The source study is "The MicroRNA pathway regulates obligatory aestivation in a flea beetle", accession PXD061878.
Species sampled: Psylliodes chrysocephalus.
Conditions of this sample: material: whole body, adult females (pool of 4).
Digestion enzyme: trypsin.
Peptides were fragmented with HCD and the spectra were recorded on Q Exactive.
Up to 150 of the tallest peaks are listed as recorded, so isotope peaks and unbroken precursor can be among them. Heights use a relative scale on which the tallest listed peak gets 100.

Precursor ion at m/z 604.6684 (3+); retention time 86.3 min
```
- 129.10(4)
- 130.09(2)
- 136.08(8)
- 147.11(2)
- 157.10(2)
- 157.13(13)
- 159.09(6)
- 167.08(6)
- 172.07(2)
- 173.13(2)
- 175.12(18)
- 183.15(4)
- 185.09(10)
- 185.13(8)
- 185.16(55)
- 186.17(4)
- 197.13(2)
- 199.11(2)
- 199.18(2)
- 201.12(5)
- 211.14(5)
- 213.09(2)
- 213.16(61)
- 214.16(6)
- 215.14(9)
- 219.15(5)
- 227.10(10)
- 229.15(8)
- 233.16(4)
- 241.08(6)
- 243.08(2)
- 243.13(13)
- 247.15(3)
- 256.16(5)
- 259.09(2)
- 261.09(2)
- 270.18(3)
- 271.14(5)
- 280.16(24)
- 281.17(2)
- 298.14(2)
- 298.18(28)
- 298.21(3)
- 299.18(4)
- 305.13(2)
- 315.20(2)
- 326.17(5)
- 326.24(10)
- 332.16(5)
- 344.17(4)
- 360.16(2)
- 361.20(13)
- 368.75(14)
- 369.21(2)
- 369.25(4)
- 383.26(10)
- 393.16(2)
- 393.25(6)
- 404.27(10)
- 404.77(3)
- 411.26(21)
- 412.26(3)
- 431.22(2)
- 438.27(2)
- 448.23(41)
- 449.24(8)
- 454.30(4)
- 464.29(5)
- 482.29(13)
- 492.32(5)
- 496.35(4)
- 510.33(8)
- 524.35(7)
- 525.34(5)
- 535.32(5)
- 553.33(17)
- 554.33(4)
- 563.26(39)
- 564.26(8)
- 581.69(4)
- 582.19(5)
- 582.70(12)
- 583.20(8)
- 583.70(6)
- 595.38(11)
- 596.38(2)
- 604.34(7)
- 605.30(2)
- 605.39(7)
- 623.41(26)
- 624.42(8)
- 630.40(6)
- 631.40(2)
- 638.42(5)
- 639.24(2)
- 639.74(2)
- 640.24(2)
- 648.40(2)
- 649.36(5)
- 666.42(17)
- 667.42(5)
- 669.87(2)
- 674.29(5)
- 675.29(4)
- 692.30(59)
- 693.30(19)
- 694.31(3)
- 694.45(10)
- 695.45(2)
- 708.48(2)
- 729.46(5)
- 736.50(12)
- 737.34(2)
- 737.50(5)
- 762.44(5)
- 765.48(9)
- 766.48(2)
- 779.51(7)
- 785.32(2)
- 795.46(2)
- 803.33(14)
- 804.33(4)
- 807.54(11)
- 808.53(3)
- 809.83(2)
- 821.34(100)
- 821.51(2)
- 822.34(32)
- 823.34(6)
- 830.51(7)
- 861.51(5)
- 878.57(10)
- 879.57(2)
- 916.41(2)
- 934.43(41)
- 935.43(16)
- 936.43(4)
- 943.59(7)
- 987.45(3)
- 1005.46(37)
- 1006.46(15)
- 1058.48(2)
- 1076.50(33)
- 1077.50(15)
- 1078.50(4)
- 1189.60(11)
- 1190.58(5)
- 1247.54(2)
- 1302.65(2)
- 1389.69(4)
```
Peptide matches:
1. LVLPSLLAALEEDSWR (firm)
PTMs: none | Backbone bonds with an ion: 14 of 15 | Neutral mass: 1810.983 Da
Fragment assignments:
157.10: int(PS-28)
157.13: int(LA-28)
159.09: immonium W
167.08: int(PS-18)
173.13: int(SL-28)
175.12: y1
183.15: int(LP-28)
185.09: int(PS)
185.13: int(LA)
185.16: a2
186.17: a2 13C
201.12: int(SL)
211.14: int(LP)
213.16: b2
214.16: b2 13C
215.14: int(LE-28)
241.08: int(EE-18)
243.13: int(LE)
256.16: int(LAA)
259.09: int(EE)
280.16: int(LPS-18)
281.17: int(LPS-18) 13C
298.18: int(LPS)
298.21: int(LLA)
299.18: int(LPS) 13C
326.24: b3
344.17: y2-17
361.20: y2
369.25: int(LLAA)
411.26: int(LPSL)
412.26: int(LPSL) 13C
448.23: y3
449.24: y3 13C
492.32: b5-18
510.33: b5
553.33: int(PSLLAA)
554.33: int(PSLLAA) 13C
563.26: y4
564.26: y4 13C
623.41: b6
624.42: b6 13C
674.29: y5-18
675.29: y5-18 13C
692.30: y5
693.30: y5 13C
736.50: b7
737.50: b7 13C
803.33: y6-18
807.54: b8
821.34: y6
822.34: y6 13C
823.34: y6 13C2
878.57: b9
879.57: b9 13C
916.41: y7-18
934.43: y7
935.43: y7 13C
936.43: y7 13C2
987.45: y8-18
1005.46: y8
1006.46: y8 13C
1076.50: y9
1077.50: y9 13C
1389.69: y12